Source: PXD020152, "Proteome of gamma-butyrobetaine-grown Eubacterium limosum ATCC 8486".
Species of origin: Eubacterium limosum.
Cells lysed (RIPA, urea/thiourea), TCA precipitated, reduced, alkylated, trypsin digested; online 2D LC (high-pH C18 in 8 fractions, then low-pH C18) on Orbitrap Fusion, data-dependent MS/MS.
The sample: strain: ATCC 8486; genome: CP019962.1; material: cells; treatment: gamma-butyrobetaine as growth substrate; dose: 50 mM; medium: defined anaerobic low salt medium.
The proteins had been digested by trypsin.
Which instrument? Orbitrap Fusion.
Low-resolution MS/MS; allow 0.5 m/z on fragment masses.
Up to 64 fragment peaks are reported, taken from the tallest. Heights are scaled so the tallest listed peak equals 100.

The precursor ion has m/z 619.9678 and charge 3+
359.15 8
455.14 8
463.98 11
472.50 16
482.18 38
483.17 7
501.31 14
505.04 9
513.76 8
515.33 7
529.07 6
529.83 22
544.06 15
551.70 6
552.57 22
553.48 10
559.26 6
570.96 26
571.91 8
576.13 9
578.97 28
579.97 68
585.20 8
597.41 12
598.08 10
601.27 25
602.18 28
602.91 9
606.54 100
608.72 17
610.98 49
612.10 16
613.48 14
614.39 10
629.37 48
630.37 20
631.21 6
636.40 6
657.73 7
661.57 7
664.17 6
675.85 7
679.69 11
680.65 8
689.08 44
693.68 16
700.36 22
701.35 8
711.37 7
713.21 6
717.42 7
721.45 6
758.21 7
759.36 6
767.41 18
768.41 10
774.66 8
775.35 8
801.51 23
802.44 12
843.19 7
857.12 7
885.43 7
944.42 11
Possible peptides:
* DRELTAEEITAFGDYK, very strong, 99%
PTMs: none
Molecular formula: C81H124N20O30
Cleavages seen: 6 of 15
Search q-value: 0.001
Order taken from the database: D1-E8, D14-K16
Peak identities: 482.18 y4 | 483.17 y4 M+1 | 570.96 b10-18^2 | 579.97 b10^2 | 597.41 b5-18 | 606.54 b11-18^2 | 629.37 y5 | 630.37 y5 M+1 | 689.08 b12^2 | 700.36 y6 | 701.35 y6 M+1 | 717.42 b13^2 | 801.51 y7 | 802.44 y7 M+1 | 944.42 b8